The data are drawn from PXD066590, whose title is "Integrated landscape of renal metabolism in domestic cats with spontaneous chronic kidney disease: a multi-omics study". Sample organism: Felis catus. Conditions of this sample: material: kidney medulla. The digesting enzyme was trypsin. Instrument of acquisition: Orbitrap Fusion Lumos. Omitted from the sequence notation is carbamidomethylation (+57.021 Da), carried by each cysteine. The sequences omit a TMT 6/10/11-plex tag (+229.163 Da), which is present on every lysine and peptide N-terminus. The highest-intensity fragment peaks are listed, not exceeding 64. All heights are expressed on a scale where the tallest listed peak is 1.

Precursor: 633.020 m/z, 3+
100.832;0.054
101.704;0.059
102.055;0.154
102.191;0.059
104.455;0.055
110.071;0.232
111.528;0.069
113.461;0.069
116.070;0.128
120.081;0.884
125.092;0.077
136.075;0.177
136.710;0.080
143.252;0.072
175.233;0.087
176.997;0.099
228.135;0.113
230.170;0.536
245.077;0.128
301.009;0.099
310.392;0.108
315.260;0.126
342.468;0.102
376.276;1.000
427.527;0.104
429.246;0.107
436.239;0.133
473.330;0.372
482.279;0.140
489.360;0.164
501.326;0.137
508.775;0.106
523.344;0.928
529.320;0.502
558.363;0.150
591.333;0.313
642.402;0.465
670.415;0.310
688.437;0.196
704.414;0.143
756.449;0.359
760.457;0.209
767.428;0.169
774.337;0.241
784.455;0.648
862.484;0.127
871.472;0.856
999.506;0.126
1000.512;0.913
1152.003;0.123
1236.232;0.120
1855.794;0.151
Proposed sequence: LDALNDEINFFK [0.99]
Mods: only the fixed ones
Intensity explained: 64%
Source protein: Keratin, type II cytoskeletal 7 (KRT7, A0ABI8AL73)
Protein positions: 217-228
Taxon: Felis catus
Measured neutral mass: 1896.038 Da
Matched peaks: 376.28 y1+ | 523.34 y2+ | 670.42 y3+ | 784.46 y4+ | 529.32 b3+ | 642.40 b4+ | 756.45 b5+ | 871.47 b6+ | 1000.51 b7+ | 767.43 y4-NH3+ | 315.26 a1+ | 501.33 a3+ | 228.14 int. LN | 245.08 int. DE | 102.06 immonium E | 120.08 immonium F | 230.17 tag ion